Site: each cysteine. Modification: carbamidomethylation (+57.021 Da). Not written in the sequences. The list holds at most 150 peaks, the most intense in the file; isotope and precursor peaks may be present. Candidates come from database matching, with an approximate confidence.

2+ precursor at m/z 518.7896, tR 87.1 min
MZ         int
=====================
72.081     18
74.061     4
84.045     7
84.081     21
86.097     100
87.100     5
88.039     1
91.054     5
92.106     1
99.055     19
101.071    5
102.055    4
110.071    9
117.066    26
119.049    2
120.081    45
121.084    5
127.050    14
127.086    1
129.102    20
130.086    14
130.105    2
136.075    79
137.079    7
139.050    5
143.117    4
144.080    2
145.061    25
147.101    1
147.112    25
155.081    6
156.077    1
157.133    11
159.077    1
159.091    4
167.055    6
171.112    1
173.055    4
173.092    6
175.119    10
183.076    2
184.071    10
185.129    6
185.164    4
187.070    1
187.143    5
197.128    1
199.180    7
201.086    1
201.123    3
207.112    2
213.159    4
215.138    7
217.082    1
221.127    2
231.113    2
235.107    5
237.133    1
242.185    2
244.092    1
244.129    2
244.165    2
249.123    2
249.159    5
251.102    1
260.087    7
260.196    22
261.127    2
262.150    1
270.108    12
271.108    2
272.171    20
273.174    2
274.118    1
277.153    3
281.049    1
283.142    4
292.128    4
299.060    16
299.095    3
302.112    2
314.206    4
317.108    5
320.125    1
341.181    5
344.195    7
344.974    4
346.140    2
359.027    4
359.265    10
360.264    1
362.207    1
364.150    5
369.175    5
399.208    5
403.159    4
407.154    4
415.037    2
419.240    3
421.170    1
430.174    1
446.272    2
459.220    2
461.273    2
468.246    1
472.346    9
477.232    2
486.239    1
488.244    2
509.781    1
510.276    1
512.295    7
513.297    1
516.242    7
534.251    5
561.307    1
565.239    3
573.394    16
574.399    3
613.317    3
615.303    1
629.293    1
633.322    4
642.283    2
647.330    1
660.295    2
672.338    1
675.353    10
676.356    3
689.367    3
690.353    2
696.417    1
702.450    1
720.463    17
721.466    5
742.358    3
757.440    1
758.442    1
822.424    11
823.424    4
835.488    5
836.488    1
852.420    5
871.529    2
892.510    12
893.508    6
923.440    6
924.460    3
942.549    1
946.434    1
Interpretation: GSGDFTLVLK
Certainty: high, 99%
Modifications: none
Calculated mass: 1035.5601 Da
Precursor error: +4.4 ppm
Explained intensity: 54%
Stretches of unproven order: G1-S2
Fragment annotation: imm V at 72.08; imm T at 74.06; imm K-NH3 at 84.08; imm L/I at 86.10; imm L/I M+1 at 87.10; imm D at 88.04; a2+ at 117.07; imm F at 120.08; imm F M+1 at 121.08; b2-H2O+ at 127.05; y1-H2O+ at 129.10; y1-NH3+ at 130.09; y1-H2O+ M+1 at 130.11; b2+ at 145.06; y1+ at 147.11; int GD at 173.06; b3-H2O+ at 184.07; int LV-CO at 185.16; int TL-CO at 187.14; int TL-H2O at 197.13; int LV at 213.16; int TL at 215.14; int FT-CO at 221.13; int FT-H2O at 231.11; y2-H2O+ at 242.19; int FT at 249.12; int SGD at 260.09; y2+ at 260.20; b4-H2O+ at 299.10; int TLV at 314.21; b4+ at 317.11; int GDF at 320.13; int FTL-H2O at 344.20; int DFT-H2O at 346.14; y3+ at 359.27; int FTL at 362.21; int DFT at 364.15; int SGDF at 407.15; int GDFT at 421.17; int FTLV at 461.27; y4+ at 472.35; int DFTL at 477.23; precursor-H2O++ at 509.78; y5+ at 573.39; y5+ M+1 at 574.40; b7-H2O+ at 660.30; y6-H2O+ at 702.45; y6+ at 720.46; y6+ M+1 at 721.47; y7+ at 835.49; y7+ M+1 at 836.49; y8+ at 892.51; y8+ M+1 at 893.51

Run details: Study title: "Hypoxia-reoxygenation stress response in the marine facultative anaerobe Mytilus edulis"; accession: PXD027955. The sample under study is from Mytilus edulis. Conditions of this sample: material: digestive gland mitochondria; extract: phosphoprotein enrichment; treatment: normoxic control. Protease: trypsin. The mass spectrometer used for acquisition was Q Exactive.